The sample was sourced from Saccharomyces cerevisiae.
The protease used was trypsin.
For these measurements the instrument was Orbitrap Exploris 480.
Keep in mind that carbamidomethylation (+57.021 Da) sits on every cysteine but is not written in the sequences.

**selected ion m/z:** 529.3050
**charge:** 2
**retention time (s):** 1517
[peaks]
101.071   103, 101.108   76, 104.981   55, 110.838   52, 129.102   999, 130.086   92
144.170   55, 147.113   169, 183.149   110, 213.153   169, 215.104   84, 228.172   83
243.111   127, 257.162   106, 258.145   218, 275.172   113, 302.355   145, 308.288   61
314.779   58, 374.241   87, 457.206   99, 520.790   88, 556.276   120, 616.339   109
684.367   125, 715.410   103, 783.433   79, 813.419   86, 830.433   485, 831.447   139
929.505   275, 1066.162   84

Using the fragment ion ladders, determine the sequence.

The neutral mass is 1056.595 Da for the 2+ precursor at m/z 529.3050.

y series, read from the C-terminus, starting from water plus a proton (19.018):
y1 147.113: +128.095 = K
y2 275.172: +128.059 = Q
y3 374.241: +99.069 = V
y5 616.339: +242.098 = a gap that fits N + Q (order open)
y6 715.410: +99.071 = V
y7 830.433: +115.023 = D
y8 929.505: +99.072 = V
How far from the last y ion to MH+? 128.10 = K

b ladder (N-terminus first), start = proton (1.007):
b2 228.172: +227.165 = a gap that fits K + V (order open)
b ion 684.367: +456.195 = a gap that this step does not resolve
b ion 783.433: +99.066 = V
From: last b ion; to: whole peptide (MH+ - H2O); difference: 256.16 = a gap that fits K + Q (order open)

Reading, N- to C-terminus: KVDV[242.098 Da]VQK (unresolved stretches are given as masses).

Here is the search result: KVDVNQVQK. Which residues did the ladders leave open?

242.098 = NQ (calculated 242.102)
Total: 1056.593 Da calculated, 1056.595 Da from the precursor.

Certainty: 99%
Annotated peaks: 101.071: imm(Q); 101.108: a1; 129.102: y1-18; 130.086: y1-17; 147.113: y1; 215.104: internal-VD; 228.172: b2; 243.111: internal-NQ; 257.162: y2-18; 258.145: y2-17; 275.172: y2; 374.241: y3; 457.206: internal-DVNQ; 520.790: precursor-17^2+; 616.339: y5; 684.367: b6; 715.410: y6; 783.433: b7; 813.419: y7-17; 830.433: y7; 929.505: y8